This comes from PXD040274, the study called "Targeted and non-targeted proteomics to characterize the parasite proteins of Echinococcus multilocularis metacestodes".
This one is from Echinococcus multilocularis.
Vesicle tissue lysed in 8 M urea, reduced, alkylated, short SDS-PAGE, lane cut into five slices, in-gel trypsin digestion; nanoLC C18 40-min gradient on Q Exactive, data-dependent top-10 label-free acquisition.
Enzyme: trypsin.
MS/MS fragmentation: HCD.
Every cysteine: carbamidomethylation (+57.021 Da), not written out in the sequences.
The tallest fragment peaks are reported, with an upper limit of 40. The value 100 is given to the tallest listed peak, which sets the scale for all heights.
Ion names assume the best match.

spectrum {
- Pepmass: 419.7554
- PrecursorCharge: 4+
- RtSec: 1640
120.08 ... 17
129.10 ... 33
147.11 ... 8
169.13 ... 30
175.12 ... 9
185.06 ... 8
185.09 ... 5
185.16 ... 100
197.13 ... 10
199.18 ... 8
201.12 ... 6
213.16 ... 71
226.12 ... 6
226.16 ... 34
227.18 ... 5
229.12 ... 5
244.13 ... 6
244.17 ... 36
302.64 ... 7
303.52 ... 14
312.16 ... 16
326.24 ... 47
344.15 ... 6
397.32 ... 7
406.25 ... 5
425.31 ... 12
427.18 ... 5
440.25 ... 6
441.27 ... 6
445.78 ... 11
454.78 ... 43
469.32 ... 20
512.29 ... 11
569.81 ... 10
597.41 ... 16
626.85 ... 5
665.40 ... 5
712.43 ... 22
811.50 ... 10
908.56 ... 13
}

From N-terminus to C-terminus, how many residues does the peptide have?
Residue count: 15.

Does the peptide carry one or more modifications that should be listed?
No, none.

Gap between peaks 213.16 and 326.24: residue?
The spacing of 113.08 matches leucine or isoleucine (L/I), whose residue mass is 113.08.

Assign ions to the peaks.
y1+ +K 147.11, y2+ +P 244.17, y5+ +KPK 597.41, y6+ +D 712.43, y7+ +V 811.50, y7++ 406.25, y8+ +P 908.56, y8++ 454.78, y8+++ 303.52, y9++ +D 512.29, y10++ +D 569.81, b2+ +VI 213.16, b3+ +L 326.24, b4+ +V 425.31, y1-H2O+ 129.10, y2-H2O+ 226.16, y8-H2O++ 445.78, a2+ 185.16, a4+ 397.32, internal PV-CO 169.13, internal PV 197.13, internal IL-CO 199.18, internal ID-CO 201.12, internal IL 227.18, internal ID 229.12, internal DK 244.13, internal DPV 312.16, internal IDD 344.15, internal DDPV 427.18, internal PVDK 440.25, internal LVID 441.27, internal PVDKPK 665.40

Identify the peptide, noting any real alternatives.
1. VILVIDDPVDKPKPK	0.99

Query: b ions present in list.
b2, b3 and b4.

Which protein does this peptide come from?
Synaptotagmin 2 (EmuJ_001009500, A0A068YJD2), residues 140 to 154.